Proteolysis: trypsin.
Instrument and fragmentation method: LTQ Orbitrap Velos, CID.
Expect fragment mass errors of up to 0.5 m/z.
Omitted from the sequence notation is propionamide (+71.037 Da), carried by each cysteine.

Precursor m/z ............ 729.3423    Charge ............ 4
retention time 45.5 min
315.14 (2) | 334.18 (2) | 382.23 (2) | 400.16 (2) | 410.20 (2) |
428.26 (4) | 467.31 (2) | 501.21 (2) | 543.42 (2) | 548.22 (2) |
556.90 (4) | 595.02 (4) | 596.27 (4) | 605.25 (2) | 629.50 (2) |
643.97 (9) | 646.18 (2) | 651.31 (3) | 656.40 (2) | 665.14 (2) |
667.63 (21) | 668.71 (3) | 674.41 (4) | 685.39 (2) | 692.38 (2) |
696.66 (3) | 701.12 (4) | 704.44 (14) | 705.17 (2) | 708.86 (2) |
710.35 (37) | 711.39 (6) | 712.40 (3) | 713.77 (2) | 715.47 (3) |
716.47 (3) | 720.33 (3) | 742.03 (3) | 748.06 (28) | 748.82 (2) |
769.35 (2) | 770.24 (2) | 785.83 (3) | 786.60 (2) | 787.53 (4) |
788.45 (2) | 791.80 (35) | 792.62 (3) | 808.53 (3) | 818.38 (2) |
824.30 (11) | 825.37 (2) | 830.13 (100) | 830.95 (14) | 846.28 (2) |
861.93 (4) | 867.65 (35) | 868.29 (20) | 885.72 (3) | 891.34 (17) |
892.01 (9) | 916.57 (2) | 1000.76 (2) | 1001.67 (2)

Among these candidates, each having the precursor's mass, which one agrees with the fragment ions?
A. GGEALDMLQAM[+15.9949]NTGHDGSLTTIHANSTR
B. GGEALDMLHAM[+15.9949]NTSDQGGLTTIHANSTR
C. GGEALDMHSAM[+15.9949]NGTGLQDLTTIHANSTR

The answer is A, GGEALDMLQAM[+15.9949]NTGHDGSLTTIHANSTR.

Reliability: 98%
Interpreted peaks: 710.35 y20 3+, 791.80 y22 3+, 867.65 y24 3+, 748.06 y21 3+, 667.63 y19 3+, 891.34 y25 3+ or y17 2+, 704.44 y20-H2O 3+ or y20-NH3 3+, 643.97 y18 3+, 674.41 b7, 787.53 b8, 428.26 b5, 685.39 y6, 543.42 b6, 656.40 b7-H2O, 788.45 b8 13C